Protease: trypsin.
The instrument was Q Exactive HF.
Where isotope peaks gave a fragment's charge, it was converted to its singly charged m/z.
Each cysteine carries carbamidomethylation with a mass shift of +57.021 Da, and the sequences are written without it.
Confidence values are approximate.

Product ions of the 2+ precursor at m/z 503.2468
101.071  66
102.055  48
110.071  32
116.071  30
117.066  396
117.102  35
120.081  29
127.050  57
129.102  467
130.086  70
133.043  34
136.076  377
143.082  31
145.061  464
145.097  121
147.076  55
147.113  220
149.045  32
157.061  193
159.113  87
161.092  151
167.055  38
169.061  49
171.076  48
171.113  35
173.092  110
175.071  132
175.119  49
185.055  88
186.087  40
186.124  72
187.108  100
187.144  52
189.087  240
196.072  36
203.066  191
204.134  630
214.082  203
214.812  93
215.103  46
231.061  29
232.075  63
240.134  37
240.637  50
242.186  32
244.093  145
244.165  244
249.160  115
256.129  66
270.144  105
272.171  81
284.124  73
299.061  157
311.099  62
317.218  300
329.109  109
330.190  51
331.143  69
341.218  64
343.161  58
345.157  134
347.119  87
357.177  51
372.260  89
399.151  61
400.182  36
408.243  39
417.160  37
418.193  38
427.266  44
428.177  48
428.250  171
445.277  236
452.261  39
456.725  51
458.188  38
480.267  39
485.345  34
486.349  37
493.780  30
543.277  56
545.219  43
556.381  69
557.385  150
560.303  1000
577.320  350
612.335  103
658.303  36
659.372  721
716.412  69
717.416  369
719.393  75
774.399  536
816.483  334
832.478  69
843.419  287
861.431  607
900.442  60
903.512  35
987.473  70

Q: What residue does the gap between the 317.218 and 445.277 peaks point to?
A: Delta = 128.059; match: glutamine (Q) (residue mass 128.059).

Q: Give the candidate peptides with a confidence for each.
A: GSSDVDQLGK - secure

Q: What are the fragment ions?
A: 101.071 [imm. Q], 117.066 [a2], 127.050 [b2-18], 129.102 [y1-18], 130.086 [y1-17], 145.061 [b2], 147.076 [internal SS-28], 147.113 [y1], 157.061 [internal SS-18], 171.113 [internal LG], 175.071 [internal SS], 185.055 [internal SD-18], 186.124 [y2-18], 187.108 [y2-17], 203.066 [internal SD], 204.134 [y2], 214.082 [b3-18], 215.103 [internal DV], 244.093 [internal DQ], 317.218 [y3], 329.109 [b4-18], 330.190 [y6^2], 343.161 [internal VDQ], 347.119 [b4], 357.177 [internal DQL], 417.160 [internal SDVD], 427.266 [y4-18], 428.177 [b5-18], 428.250 [y4-17], 445.277 [y4], 458.188 [internal DVDQ], 543.277 [y5-17], 560.303 [y5], 659.372 [y6], 774.399 [y7], 843.419 [y8-18], 861.431 [y8]

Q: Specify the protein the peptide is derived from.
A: Cyclin-dependent kinase 6 (CDK6, Q00534), residues 221 to 230.

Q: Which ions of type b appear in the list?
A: b2 and b4.